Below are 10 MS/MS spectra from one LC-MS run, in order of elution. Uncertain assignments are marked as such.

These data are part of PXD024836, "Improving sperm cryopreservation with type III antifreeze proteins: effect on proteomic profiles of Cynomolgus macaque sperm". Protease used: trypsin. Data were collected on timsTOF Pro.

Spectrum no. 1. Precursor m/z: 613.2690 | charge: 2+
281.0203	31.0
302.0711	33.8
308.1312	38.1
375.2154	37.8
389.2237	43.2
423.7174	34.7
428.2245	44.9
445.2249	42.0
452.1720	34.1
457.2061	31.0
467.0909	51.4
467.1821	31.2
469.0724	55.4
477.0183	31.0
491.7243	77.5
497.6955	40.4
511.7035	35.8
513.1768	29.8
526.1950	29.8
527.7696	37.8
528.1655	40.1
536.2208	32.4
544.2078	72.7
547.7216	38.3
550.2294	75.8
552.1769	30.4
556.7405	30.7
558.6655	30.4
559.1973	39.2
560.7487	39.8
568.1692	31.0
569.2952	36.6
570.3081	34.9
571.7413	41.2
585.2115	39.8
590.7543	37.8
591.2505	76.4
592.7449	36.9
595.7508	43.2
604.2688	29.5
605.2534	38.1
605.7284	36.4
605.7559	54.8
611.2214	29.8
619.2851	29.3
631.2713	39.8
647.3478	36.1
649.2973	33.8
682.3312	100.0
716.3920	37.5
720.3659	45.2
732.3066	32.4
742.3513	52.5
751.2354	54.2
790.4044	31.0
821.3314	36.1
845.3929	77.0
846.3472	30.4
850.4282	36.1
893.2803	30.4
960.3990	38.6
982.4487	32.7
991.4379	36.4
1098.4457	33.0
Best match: DQHYYLSGDK, 30% or none of these, 70%
Peak annotations:
- y6, 682.3312
- y7, 845.3929
- b4, 544.2078
- y8, 982.4487
- b4-H2O, 526.1950
- p-H2O++, 604.2688

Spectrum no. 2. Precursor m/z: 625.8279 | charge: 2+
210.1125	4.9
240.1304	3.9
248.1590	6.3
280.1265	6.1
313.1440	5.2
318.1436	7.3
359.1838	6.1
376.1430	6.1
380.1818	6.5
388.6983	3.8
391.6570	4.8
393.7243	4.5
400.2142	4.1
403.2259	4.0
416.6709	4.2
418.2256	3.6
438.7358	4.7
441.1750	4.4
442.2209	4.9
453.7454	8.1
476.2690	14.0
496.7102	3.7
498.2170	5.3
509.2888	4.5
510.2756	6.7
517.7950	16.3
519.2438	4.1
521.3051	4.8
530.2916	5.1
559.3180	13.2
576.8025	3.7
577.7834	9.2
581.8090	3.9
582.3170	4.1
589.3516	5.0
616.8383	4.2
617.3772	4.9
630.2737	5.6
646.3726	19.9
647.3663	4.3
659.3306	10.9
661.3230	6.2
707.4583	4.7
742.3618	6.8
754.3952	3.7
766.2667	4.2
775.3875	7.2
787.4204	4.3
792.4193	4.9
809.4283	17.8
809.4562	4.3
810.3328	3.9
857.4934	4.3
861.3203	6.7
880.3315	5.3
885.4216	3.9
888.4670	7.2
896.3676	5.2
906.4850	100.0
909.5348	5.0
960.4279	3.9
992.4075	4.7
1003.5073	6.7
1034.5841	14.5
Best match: LC[Carbamidomethyl]MTRLLDTK, 35% or none of these, 65%
Peak annotations:
- y4, 476.2690
- b7, 888.4670
- b6, 775.3875
- b8, 1003.5073
- y2, 248.1590
- y5, 589.3516

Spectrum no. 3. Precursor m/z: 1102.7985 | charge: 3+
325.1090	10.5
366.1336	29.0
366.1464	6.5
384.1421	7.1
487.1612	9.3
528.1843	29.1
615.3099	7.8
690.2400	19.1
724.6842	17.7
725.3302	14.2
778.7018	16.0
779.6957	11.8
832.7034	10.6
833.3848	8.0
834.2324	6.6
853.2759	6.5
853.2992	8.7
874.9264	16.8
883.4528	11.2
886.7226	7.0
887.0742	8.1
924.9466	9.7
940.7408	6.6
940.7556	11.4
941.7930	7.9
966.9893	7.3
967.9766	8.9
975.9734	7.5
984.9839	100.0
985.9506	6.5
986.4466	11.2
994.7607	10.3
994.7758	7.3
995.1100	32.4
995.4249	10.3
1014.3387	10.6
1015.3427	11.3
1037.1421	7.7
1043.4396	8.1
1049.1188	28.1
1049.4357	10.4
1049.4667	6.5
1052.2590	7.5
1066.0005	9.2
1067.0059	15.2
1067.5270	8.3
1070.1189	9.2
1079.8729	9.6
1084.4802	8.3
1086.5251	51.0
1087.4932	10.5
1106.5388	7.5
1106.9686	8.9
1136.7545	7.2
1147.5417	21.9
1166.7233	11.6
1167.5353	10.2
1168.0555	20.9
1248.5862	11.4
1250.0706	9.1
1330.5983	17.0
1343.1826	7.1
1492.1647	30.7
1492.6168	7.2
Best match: unknown

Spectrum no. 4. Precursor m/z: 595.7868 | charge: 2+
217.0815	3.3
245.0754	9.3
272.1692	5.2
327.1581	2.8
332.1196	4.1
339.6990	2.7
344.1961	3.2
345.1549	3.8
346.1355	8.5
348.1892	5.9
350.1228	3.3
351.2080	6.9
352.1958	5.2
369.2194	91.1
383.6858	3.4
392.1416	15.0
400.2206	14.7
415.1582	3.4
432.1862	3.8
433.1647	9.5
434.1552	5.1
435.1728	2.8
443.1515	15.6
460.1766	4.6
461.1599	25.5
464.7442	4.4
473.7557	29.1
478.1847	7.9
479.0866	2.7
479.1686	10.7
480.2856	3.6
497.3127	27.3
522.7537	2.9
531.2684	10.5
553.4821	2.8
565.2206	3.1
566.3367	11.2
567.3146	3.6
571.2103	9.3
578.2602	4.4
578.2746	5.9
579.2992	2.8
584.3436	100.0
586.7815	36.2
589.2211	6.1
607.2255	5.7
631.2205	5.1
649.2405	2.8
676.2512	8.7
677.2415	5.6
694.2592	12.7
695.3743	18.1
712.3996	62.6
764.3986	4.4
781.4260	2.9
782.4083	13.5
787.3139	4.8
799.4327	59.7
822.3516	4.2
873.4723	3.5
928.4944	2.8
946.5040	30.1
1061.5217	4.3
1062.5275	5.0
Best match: none found

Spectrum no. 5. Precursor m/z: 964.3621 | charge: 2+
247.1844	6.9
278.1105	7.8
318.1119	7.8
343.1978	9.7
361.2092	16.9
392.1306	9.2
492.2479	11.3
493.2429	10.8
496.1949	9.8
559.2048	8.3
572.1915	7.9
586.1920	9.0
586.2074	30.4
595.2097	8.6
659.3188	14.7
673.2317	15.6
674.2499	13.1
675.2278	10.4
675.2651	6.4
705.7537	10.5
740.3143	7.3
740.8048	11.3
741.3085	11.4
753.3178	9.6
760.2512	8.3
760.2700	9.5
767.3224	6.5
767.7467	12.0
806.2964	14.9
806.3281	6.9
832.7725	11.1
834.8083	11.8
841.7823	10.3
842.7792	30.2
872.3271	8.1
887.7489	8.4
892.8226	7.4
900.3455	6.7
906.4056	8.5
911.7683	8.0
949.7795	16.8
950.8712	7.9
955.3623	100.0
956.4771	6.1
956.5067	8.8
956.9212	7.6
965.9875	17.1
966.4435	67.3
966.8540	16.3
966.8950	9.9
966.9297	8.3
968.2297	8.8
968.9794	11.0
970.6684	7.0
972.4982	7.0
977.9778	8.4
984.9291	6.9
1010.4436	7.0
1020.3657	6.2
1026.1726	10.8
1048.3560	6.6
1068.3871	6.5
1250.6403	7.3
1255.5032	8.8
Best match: SC[Carbamidomethyl]QSGEDEEEEEDKEK, 60% or none of these, 40%
Peak annotations:
- p-H2O++, 955.3623
- y7, 906.4056

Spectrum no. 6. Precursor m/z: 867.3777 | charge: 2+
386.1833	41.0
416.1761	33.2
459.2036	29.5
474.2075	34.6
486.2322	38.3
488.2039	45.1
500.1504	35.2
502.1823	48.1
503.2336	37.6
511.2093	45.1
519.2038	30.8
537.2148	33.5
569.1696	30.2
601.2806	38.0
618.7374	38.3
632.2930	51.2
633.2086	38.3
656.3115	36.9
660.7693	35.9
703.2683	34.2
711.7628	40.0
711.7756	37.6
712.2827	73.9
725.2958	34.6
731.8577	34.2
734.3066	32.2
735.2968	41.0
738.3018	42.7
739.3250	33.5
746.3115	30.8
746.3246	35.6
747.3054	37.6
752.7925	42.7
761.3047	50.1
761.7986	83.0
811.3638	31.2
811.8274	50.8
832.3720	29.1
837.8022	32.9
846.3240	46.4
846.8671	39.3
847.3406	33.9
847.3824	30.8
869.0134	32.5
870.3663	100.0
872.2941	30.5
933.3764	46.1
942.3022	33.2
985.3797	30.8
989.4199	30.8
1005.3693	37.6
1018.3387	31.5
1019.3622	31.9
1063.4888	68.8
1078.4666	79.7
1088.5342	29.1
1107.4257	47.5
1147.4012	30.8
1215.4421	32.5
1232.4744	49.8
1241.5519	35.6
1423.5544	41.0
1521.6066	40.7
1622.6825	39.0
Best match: not identified

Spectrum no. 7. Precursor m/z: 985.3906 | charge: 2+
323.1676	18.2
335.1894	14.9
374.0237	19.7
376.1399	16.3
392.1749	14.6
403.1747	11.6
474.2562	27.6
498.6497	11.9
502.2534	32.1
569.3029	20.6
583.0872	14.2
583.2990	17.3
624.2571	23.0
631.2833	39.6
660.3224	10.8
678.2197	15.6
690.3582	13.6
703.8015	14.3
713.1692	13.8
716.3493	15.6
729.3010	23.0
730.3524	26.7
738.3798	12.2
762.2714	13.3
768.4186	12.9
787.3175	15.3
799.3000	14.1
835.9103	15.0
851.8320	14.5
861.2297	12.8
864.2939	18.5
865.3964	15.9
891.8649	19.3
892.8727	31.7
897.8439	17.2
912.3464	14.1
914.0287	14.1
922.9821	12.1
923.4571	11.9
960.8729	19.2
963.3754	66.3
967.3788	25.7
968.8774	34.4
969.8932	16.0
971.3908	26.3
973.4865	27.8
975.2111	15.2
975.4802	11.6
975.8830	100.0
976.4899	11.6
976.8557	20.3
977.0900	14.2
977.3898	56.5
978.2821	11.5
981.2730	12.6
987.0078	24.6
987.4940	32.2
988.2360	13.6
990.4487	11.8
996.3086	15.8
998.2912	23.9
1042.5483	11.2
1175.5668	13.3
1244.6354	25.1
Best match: unidentified

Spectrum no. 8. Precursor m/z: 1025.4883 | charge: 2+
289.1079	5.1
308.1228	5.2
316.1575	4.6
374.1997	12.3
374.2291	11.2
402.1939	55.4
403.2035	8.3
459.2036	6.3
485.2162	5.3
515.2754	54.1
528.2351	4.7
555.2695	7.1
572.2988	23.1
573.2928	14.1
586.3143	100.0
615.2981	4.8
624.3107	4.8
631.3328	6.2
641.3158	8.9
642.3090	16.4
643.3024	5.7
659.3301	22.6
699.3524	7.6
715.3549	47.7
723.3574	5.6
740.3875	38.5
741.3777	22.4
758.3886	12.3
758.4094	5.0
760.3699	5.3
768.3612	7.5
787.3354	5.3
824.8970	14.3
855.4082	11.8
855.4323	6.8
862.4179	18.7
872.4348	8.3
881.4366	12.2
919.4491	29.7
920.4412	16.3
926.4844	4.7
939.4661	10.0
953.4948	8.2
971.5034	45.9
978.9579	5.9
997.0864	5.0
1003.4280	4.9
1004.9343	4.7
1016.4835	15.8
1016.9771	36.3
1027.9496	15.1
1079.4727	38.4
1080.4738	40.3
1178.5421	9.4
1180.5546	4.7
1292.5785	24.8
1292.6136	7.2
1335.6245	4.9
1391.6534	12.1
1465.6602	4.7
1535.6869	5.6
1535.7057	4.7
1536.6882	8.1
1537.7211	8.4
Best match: AIC[Carbamidomethyl]GLSRNFC[Carbamidomethyl]LLM[Oxidation]TYSK, 60% or none of these, 40%
Peak annotations:
- b7-H2O, 740.3875
- p-NH3++, 1016.9771
- y10, 1292.5785
- b7-NH3, 741.3777
- p-H2O++, 1016.4835
- y13++, 824.8970
- b7, 758.3886
- b8-NH3, 855.4082
- y9, 1178.5421
- b8, 872.4348
- y12++, 768.3612
- b11, 1292.6136
- y12, 1535.7057

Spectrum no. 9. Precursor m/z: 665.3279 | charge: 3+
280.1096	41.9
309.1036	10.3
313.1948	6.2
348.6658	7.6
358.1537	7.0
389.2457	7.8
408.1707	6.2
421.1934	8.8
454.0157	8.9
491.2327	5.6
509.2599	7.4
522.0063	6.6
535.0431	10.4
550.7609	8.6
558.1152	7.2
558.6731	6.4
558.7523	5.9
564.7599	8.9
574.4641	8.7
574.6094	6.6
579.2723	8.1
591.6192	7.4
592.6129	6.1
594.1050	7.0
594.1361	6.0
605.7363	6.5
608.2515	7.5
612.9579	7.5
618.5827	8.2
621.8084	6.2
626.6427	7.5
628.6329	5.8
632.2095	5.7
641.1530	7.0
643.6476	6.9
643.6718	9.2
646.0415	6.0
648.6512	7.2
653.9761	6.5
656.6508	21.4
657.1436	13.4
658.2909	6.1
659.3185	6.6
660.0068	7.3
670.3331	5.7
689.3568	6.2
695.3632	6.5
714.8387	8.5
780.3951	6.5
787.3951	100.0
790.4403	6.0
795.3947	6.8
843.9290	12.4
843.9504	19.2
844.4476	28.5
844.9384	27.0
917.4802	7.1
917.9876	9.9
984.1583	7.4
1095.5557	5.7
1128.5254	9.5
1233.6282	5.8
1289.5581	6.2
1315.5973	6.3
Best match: no reliable match

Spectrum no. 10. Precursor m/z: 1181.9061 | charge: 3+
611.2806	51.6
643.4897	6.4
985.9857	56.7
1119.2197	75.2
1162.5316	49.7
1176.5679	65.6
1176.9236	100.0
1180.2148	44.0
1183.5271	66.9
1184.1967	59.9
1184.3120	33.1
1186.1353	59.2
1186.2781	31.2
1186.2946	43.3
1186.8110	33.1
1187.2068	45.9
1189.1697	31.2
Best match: FVDNTGNFSLPVNFSLSM[Oxidation]LNPGRILEEEMTR, 20% or FVDNTGNFSLPVNFSLSMLNPGRILEEEM[Oxidation]TR, 20% or none of these, 60%
Peak annotations (first sequence):
- y20++, 1176.5679